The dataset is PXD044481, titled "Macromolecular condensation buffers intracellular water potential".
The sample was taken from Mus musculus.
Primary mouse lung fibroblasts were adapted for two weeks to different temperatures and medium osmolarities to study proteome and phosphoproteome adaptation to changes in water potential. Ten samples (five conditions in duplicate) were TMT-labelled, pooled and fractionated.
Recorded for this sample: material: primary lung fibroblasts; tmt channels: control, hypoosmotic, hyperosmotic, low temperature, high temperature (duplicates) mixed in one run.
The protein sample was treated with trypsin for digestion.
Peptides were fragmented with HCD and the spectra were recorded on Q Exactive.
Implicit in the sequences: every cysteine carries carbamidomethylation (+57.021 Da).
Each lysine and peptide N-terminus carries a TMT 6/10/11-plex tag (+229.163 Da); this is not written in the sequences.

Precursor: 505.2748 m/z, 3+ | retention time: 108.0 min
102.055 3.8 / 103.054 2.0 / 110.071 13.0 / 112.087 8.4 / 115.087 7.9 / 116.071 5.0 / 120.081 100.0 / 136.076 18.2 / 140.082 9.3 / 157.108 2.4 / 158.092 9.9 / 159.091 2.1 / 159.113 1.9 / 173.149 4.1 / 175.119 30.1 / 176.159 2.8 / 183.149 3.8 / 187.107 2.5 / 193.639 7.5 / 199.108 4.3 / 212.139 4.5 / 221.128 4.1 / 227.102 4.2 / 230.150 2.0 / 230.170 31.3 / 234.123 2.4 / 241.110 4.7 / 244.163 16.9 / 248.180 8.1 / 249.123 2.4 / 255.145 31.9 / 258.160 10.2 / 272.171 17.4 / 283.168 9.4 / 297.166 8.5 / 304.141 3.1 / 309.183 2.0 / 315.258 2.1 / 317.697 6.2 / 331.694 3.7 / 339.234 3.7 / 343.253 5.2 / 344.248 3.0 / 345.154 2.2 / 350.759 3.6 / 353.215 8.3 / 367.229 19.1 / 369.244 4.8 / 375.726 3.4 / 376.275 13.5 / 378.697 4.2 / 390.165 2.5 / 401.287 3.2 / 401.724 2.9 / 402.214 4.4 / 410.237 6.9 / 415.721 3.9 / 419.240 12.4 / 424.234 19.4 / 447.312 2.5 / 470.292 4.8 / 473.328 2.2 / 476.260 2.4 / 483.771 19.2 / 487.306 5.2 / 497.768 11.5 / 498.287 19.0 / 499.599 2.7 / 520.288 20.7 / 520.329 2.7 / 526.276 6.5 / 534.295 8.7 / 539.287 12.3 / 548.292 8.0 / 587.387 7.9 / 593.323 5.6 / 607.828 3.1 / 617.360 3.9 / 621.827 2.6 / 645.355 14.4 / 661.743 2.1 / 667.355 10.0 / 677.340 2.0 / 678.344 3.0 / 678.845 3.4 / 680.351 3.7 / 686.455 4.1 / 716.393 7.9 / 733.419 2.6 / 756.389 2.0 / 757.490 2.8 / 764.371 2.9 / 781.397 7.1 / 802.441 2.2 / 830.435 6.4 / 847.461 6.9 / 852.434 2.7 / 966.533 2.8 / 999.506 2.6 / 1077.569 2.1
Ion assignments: 120.081 (immonium F), 255.145 (y2-NH3), 230.170 (whole tag), 175.119 (y1), 520.288 (y4), 424.234 (b5 2+), 498.287 (b2-NH3), 272.171 (y2), 645.355 (b3-NH3), 419.240 (y3), 539.287 (b7-H2O 2+), 497.768 (b6 2+), 258.160 (b2 2+), 667.355 (y5), 158.092 (y1-NH3), 112.087 (immonium R-NH3), 548.292 (b7 2+), 716.393 (b4-NH3), 193.639 (b1 2+), 781.397 (y6), 847.461 (b5), 830.435 (b5-NH3), 402.214 (y3-NH3), 221.128 (int FT-CO), 415.721 (b5-NH3 2+), 102.055 (immonium E), 331.694 (b3 2+), 764.371 (y6-NH3), 852.434 (y7), 499.599 (precursor-NH3 3+), 999.506 (y8), 621.827 (b8 2+), 733.419 (b4), 157.108 (y1-H2O), 249.123 (int FT), 1077.569 (b7-H2O)
Best hit: REFANFTFPR
Match probability: 99%
Modified residues: only the fixed ones | Calculated monoisotopic mass: 1512.8040 Da | Mass error: -1.0 ppm | Explained intensity: 57% | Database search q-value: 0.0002 | Neutral mass: 1512.803 Da | Stretches of unproven order: none